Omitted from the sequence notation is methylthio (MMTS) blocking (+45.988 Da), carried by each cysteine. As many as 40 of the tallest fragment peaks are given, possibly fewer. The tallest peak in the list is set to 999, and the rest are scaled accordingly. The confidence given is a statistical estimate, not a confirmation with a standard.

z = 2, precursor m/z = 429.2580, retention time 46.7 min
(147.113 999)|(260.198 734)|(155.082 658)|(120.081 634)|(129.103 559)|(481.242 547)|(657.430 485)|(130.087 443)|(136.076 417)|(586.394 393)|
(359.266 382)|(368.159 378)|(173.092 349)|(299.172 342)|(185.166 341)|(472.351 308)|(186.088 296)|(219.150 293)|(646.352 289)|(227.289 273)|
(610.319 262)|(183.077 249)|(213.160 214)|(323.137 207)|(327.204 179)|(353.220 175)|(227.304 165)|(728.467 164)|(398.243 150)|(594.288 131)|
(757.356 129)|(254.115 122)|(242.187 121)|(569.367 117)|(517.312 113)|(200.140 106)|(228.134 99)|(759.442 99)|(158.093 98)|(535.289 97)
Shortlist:
#1 EAANLVLK [confident, 99%]
PTMs: none; Explained intensity: 67%; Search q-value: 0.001; Precursor neutral mass: 856.501 Da; Residues the ladder does not order: none
Fragment ions: 129.103 (y_1-H2O+), 130.087 (y_1-NH3+), 147.113 (y_1+), 158.093 (int. AN-CO), 173.092 (a_2+), 183.077 (b_2-H2O+), 185.166 (int. LV-CO), 186.088 (int. AN), 200.140 (int. NL-CO), 213.160 (int. LV), 228.134 (int. NL), 242.187 (y_2-H2O+), 254.115 (b_3-H2O+), 260.198 (y_2+), 299.172 (int. ANL), 327.204 (int. NLV), 359.266 (y_3+), 368.159 (b_4-H2O+), 398.243 (int. ANLV), 472.351 (y_4+), 481.242 (b_5-H2O+), 569.367 (y_5-NH3+), 586.394 (y_5+), 657.430 (y_6+), 728.467 (y_7+)

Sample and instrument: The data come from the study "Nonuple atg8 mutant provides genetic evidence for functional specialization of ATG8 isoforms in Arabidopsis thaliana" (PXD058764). The origin of the sample is Arabidopsis thaliana. Experimental condition: strain: Col-0; material: seedlings, 7-day-old; extract: streptavidin pull-down of biotinylated proteins, on-bead trypsin digest. Digest: trypsin. The spectra come from Orbitrap Exploris 480, and fragmentation was by HCD.